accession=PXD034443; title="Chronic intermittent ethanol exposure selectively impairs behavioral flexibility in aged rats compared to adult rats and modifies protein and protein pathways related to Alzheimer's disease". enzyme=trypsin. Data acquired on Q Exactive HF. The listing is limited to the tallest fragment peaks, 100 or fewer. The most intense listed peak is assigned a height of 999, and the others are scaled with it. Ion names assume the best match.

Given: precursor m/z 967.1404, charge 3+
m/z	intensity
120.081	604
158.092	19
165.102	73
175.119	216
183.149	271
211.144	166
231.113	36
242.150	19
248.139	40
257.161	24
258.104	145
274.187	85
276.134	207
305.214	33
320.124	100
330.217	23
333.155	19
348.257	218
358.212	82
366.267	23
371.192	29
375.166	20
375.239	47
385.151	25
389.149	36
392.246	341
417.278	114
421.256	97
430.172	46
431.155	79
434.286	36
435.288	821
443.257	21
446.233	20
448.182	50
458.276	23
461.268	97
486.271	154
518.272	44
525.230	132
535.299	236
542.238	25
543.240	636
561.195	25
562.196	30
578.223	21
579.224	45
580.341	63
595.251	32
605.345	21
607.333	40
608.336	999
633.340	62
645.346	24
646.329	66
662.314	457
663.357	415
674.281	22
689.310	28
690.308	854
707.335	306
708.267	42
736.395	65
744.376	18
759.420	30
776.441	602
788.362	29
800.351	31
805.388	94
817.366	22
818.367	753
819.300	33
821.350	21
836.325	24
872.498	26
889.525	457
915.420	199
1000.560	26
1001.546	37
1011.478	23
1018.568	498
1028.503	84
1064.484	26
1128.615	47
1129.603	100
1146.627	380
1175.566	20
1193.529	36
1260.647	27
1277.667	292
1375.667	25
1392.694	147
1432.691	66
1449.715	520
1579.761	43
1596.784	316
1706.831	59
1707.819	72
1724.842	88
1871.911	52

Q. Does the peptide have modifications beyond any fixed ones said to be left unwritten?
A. Yes. Reportable: a TMTpro tag on the N-terminus and trioxidation on C2.

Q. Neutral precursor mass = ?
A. 2898.399 Da. Working: subtract the proton mass 1.00728 from the m/z, then multiply by 3.

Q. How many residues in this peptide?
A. The peptide is 21 residues long.

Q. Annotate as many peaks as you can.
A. y_1 +R = 175.119, y_2 +V = 274.187, y_3 +F = 421.256, y_4 +N = 535.299, y_5 +Q = 663.357, y_6 +I = 776.441, y_7 +I = 889.525, y_8 +E = 1018.568, y_9 +Q = 1146.627, y_10 +M = 1277.667, y_11 +D = 1392.694, y_12 +G = 1449.715, y_13 +F = 1596.784, y_14 +Q = 1724.842, y_15 +F = 1871.911, b_1 +[+304.2071]-S = 392.246, b_2 +C[+47.9847] = 543.240, b_3 +F = 690.308, b_4 +Q = 818.367, b_5 +P = 915.420, b_6 +L = 1028.503, b_7 +F = 1175.566, y_1-17 = 158.092, y_2-17 = 257.161, y_4-17 = 518.272, y_5-17 = 646.329, y_6-17 = 759.420, y_7-17 = 872.498, y_8-18 = 1000.560, y_8-17 = 1001.546, y_9-18 = 1128.615, y_9-17 = 1129.603, y_10-17 = 1260.647, y_11-17 = 1375.667, y_13-17 = 1579.761, y_14-18 = 1706.831, y_14-17 = 1707.819, b_2-18 = 525.230, b_4-18 = 800.351, b_6-17 = 1011.478, b_9-18 = 1432.691, a_3 = 662.314, int. PL-28 = 183.149, int. PL = 211.144, int. IQ = 242.150, int. FQ-28 = 248.139, int. FQ = 276.134, int. FGD = 320.124, int. QFG = 333.155, int. PLF = 358.212, int. QEI = 371.192, int. MQE = 389.149, int. QFGD = 448.182, int. FQPL = 486.271, int. PLFQF = 633.340, imm(F) = 120.081, whole tag = 305.214

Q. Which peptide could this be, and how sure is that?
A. [+304.2071]-SC[+47.9847]FQPLFQFGDMQEIIQNFVR - very likely

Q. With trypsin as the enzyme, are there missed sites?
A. None were missed.